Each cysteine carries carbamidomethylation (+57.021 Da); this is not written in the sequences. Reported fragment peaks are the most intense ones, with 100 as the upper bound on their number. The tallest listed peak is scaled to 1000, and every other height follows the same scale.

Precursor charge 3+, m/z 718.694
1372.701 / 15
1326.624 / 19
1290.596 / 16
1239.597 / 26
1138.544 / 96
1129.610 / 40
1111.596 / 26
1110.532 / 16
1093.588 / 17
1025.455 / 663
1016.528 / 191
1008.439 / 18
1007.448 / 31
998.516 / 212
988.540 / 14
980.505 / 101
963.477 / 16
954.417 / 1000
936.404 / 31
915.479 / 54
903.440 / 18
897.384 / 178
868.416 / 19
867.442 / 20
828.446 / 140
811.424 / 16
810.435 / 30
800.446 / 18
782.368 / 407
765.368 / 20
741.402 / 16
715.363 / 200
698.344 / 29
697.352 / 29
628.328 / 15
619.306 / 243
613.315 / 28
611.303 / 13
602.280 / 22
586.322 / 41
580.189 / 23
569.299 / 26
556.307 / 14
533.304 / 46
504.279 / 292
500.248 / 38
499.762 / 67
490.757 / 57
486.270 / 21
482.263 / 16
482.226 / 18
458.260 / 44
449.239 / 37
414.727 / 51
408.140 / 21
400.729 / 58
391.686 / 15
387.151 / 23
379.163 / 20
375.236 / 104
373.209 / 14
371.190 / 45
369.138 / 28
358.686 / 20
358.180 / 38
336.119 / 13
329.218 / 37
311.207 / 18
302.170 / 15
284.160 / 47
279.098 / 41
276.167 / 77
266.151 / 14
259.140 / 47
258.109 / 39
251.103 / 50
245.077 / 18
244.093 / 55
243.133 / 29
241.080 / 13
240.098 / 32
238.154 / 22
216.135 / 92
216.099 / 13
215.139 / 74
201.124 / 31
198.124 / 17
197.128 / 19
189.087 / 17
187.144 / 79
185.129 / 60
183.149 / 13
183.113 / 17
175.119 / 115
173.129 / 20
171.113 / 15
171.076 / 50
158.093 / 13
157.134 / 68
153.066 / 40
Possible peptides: none found
Observed mass: 2153.060 Da

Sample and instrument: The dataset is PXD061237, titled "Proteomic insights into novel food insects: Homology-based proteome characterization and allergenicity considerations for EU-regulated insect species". Peptides were generated by digestion with trypsin. Data were collected on Q Exactive HF.